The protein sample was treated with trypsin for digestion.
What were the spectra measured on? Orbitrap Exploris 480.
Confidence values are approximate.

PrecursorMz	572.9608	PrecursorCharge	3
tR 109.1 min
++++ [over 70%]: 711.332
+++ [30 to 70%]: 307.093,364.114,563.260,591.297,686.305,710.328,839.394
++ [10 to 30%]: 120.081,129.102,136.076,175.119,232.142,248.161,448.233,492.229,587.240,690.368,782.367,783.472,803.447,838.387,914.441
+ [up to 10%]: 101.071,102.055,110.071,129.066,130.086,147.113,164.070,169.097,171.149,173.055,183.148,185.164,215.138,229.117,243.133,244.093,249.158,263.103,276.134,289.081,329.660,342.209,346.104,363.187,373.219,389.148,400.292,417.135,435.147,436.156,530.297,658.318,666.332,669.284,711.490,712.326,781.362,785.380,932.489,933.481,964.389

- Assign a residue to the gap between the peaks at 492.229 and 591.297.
  Peak-to-peak difference 99.068; matches valine (V), residue mass 99.068.

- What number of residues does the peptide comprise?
  Length: 15 residues.

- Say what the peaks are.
  147.113 y_1, 248.161 y_2, 363.187 y_3, 492.229 y_4, 591.297 y_5, 690.368 y_6, 803.447 y_7, 932.489 y_8, 587.240 b_5, 686.305 b_6, 785.380 b_7, 129.102 y_1-H2O, 130.086 y_1-NH3, 669.284 b_6-NH3, 658.318 a_6, 102.055 immonium E

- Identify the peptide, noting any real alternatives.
  NDDKNVVEIVVEDTK
Confidence: 0.99

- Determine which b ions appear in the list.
  b5, b6 and b7.

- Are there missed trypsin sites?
  Count: 1. Location: after K4.